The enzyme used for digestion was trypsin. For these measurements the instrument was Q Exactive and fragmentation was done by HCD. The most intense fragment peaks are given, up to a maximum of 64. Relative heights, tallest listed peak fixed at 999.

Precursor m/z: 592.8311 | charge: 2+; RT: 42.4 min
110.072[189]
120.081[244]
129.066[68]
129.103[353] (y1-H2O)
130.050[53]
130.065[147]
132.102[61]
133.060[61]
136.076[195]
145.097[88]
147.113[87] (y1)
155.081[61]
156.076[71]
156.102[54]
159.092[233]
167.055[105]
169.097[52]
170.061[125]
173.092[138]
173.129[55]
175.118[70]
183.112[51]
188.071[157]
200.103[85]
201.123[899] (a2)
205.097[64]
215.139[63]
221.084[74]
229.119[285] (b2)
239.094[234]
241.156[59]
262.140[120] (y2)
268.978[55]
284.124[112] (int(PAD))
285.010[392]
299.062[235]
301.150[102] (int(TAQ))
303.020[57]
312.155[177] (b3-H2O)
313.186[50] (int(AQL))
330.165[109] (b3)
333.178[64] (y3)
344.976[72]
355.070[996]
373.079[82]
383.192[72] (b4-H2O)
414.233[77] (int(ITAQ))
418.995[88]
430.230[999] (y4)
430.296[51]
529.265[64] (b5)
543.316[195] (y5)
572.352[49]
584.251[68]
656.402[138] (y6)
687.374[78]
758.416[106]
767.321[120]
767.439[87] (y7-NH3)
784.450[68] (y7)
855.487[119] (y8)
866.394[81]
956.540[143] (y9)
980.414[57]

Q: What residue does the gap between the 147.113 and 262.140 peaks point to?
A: It works out to 115.027, which fits aspartate (D) (residue mass 115.027).

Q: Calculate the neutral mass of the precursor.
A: Neutral mass = 2 × (m/z − 1.00728) = 1183.648 Da.

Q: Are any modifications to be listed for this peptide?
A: No modifications to list.

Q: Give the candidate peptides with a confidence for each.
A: DITAQLLPADK
Confidence in the match: 99%
Not ruled out: none found

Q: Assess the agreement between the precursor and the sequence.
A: The calculated m/z equals 592.8297; accordingly, the error equals +2.4 ppm.